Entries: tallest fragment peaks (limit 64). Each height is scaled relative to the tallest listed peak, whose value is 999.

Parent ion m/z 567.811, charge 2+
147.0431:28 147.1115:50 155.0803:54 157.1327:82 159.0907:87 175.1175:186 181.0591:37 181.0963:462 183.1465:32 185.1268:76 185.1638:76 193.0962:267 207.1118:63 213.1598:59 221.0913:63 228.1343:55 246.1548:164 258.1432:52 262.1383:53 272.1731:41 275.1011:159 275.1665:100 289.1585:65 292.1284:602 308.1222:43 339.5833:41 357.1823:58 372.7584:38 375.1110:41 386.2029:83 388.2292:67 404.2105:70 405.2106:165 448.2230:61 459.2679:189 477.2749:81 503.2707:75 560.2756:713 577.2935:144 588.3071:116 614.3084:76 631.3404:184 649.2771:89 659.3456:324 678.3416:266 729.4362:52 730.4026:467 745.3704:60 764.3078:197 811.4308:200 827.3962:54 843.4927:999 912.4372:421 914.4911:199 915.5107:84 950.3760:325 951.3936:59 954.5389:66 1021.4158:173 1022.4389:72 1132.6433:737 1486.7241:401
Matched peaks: 147.1115 [y1], 275.1665 [y2], 404.2105 [y3], 503.2707 [y4], 631.3404 [y5], 730.4026 [y6], 843.4927 [y7], 292.1284 [b2], 405.2106 [b3], 258.1432 [y2-NH3], 386.2029 [y3-H2O], 614.3084 [y5-NH3], 954.5389 [y8-NH3], 477.2749 [y8-H2O++], 275.1011 [b2-NH3]
Best hit: YQLVQVEQK, near certain
Modifications: none; Backbone bonds with an ion: 7 of 8; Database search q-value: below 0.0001; Species: Homo sapiens; Measured neutral mass: 1133.607 Da

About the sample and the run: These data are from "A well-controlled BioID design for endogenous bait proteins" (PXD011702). Organism of origin: Homo sapiens. Conditions of this sample: strain: HCT116; material: cells; treatment: doxorubicin and biotin; dose: doxorubicin 1 µM; biotin 50 µM; time: 24 h; medium: McCoy's 5A with dialyzed FBS; extract: streptavidin enrichment of biotinylated proteins. Proteins were digested with trypsin. Note that the instrument was Q Exactive. The software merged each recognised isotope cluster into one peak at charge 1.